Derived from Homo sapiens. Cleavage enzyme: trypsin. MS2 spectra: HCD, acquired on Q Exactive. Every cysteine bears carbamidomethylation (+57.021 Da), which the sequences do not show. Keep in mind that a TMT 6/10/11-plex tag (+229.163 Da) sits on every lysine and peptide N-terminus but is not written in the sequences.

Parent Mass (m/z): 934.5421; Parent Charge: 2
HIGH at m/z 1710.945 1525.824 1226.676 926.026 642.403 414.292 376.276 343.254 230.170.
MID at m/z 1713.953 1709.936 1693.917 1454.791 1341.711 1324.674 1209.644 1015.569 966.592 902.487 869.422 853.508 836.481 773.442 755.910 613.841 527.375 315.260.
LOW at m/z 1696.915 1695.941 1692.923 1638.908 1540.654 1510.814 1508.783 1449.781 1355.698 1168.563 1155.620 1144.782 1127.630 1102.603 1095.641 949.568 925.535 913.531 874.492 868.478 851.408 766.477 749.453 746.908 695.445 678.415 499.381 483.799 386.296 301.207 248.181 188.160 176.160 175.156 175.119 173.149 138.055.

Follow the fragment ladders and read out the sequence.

At charge 2+, a precursor m/z of 934.5421 gives a neutral mass of 1867.070 Da.

y series, read from the C-terminus, starting from water plus a proton (19.018):
y1 376.276: +357.258 = K(+229.16)
y3 695.445: +319.169 = possibly R + Y (order not shown)
y4 766.477: +71.032 = A
y5 853.508: +87.031 = S
y6 966.592: +113.084 = L/I
y7 1095.641: +129.049 = E
y8 1226.676: +131.035 = M
y9 1341.711: +115.035 = D
y10 1454.791: +113.080 = L/I
y11 1525.824: +71.033 = A
Interval from the last y ion to the full peptide (MH+): 342.25 = L/I with the terminal +229.16

Take a proton (1.007) as the start and read the b series from the N-terminus:
b1 343.254: +342.247 = L/I with the terminal +229.16
b2 414.292: +71.038 = A
b3 527.375: +113.083 = L/I
b4 642.403: +115.028 = D
b5 773.442: +131.039 = M
b6 902.487: +129.045 = E
b7 1015.569: +113.082 = L/I
b8 1102.603: +87.034 = S

Partial sequence: LALDMELSA<319.169>K. Mass does not tell L from I, so L stands for either.

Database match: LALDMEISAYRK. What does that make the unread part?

YR accounts for the 319.169 gap (calc. 319.164).
Total: 1867.064 Da calculated, 1867.070 Da from the precursor.

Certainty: firm
Interpreted peaks:
376.28,y1
695.45,y3
766.48,y4
853.51,y5
966.59,y6
483.80,y6++
1095.64,y7
1226.68,y8
613.84,y8++
1341.71,y9
1454.79,y10
1525.82,y11
343.25,b1
414.29,b2
527.38,b3
642.40,b4
773.44,b5
902.49,b6
1015.57,b7
1102.60,b8
746.91,b11++
678.42,y3-NH3
749.45,y4-NH3
836.48,y5-NH3
949.57,y6-NH3
1209.64,y8-NH3
1324.67,y9-NH3
1155.62,b9-H2O
315.26,a1
386.30,a2
499.38,a3
874.49,a6
925.54,prec-H2O++
926.03,prec-NH3++
230.17,intact tag